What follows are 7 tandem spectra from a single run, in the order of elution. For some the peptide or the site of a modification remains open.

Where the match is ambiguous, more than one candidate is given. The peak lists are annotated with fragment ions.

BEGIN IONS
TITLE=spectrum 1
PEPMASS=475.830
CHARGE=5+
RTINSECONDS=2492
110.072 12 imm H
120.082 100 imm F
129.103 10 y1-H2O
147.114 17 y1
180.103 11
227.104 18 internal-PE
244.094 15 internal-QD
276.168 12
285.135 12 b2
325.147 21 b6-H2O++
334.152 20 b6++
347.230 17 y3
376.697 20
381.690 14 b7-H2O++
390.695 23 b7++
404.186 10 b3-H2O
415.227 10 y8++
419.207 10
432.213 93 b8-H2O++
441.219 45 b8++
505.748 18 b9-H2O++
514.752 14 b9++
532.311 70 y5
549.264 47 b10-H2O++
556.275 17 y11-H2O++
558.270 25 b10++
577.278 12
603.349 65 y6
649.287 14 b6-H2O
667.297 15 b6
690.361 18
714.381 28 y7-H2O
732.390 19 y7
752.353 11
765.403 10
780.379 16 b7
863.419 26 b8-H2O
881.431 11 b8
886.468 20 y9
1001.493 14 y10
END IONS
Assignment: HFHGTSLTFSMQDGPEAGQTVK (99%)

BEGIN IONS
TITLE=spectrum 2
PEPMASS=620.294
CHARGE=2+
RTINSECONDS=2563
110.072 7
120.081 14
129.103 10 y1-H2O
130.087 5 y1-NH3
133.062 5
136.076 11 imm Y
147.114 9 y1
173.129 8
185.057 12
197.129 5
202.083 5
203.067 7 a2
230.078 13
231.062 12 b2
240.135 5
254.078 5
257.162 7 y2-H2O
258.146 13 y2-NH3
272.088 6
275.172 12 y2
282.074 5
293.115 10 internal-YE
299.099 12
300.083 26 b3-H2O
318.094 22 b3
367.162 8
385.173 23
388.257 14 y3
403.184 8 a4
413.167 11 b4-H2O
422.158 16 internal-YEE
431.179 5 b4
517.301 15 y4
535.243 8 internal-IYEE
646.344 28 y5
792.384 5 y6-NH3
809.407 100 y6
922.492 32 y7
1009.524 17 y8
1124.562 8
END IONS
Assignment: N(+0.98)DSIYEELQK (99%)

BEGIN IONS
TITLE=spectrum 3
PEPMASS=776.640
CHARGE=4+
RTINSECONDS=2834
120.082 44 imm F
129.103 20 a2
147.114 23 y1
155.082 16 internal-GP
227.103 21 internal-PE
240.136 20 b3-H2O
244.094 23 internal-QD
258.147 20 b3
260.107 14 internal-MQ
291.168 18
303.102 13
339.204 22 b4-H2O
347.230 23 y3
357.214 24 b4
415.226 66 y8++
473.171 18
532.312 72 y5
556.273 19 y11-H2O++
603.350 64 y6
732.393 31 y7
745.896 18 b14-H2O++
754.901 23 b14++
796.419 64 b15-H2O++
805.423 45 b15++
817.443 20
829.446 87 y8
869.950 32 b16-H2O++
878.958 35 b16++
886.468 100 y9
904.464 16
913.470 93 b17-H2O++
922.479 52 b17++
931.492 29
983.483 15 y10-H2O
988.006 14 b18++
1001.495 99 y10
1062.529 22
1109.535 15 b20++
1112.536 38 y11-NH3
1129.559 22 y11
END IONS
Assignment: VGTVVEKH(+15.99)FHGTSLTFSMQDGPEAGQTVK (45%) or VGTVVEKHFH(+15.99)GTSLTFSMQDGPEAGQTVK (45%) or VGTVVEKHFHGTSLTFSM(+15.99)QDGPEAGQTVK (10%)
Localization is not certain.

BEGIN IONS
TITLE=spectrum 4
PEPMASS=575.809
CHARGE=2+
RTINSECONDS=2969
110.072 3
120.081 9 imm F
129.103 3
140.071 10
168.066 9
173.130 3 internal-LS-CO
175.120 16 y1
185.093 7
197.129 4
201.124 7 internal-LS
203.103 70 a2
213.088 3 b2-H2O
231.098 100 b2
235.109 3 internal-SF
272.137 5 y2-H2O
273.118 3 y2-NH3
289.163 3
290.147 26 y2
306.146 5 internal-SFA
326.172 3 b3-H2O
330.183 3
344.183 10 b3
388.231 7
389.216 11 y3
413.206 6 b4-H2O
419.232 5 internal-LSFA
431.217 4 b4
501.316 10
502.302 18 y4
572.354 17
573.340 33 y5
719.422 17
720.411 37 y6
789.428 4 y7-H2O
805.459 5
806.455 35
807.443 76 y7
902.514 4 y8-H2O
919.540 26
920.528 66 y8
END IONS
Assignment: TELSFALVN(+0.98)R (99%)

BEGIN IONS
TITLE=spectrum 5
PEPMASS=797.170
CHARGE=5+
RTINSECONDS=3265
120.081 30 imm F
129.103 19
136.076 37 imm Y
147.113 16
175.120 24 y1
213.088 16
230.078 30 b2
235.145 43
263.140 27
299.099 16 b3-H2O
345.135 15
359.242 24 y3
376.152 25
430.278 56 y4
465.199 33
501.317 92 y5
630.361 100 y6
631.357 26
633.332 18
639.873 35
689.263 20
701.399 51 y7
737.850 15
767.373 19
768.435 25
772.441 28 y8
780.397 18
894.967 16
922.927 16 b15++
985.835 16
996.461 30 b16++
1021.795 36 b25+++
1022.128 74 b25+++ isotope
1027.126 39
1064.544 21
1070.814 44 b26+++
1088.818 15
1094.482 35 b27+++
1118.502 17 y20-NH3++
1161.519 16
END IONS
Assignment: NDSIYEELQKHDKEDFPASWRSEEEM(+15.99)AAEAAALR (90%)

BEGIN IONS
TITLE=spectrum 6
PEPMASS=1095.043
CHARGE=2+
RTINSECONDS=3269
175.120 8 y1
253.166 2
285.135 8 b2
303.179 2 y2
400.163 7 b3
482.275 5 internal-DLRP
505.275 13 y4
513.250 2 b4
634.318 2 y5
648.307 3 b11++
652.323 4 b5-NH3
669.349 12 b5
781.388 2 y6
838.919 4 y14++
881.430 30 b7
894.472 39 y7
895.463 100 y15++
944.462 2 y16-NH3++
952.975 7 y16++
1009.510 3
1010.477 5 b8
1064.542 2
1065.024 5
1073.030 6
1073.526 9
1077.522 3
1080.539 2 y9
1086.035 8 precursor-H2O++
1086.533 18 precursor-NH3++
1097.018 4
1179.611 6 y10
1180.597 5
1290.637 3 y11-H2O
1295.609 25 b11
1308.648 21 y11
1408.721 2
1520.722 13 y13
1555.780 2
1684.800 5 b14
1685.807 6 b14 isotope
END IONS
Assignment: FHDLRPDEVADLFQ(+0.98)TTQR (99%)

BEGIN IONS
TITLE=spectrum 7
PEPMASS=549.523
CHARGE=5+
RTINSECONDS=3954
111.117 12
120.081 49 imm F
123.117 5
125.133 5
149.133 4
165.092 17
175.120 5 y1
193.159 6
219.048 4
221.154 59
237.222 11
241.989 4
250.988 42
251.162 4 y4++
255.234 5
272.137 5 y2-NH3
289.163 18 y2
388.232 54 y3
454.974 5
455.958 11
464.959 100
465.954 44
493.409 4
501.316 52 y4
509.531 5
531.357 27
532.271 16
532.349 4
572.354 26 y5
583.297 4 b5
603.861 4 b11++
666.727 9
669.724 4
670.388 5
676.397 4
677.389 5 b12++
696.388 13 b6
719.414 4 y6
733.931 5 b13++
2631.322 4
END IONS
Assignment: FGQHLIKPSVVFLKTELSFALVNR (90%)

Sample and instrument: The sample was taken from Homo sapiens. Proteins were subjected to digestion with trypsin. Fragmentation was carried out by HCD.